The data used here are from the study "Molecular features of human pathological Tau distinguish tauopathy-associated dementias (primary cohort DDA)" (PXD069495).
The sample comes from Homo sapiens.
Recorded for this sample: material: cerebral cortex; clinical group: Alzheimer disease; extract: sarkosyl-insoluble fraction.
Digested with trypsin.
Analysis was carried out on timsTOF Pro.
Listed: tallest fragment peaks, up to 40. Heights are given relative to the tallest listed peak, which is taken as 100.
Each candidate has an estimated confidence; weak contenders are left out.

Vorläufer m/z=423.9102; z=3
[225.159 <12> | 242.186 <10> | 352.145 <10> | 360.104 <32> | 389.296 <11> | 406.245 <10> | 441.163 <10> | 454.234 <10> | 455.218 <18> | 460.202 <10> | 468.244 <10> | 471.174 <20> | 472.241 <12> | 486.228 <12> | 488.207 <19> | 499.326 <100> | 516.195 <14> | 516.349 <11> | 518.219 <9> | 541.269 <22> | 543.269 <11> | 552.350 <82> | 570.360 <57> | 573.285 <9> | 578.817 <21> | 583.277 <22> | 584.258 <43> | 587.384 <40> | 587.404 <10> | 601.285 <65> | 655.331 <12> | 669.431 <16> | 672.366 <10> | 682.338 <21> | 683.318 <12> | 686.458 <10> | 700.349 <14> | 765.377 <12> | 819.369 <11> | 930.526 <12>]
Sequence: LKDDEVAQ[Ammonia-loss]LKK, probability 0.40; else something else, probability 0.60
Measured neutral mass: 1268.709 Da
Peak labels:
499.326  y4
601.285  b5
570.360  y5
584.258  b5-NH3
360.104  DDE internal
583.277  b5-H2O
578.817  y10++
682.338  b6-H2O
455.218  b4-NH3
669.431  y6
700.349  b6
472.241  b4
225.159  b2-NH3
683.318  b6-NH3
454.234  b4-H2O
242.186  b2
573.285  a5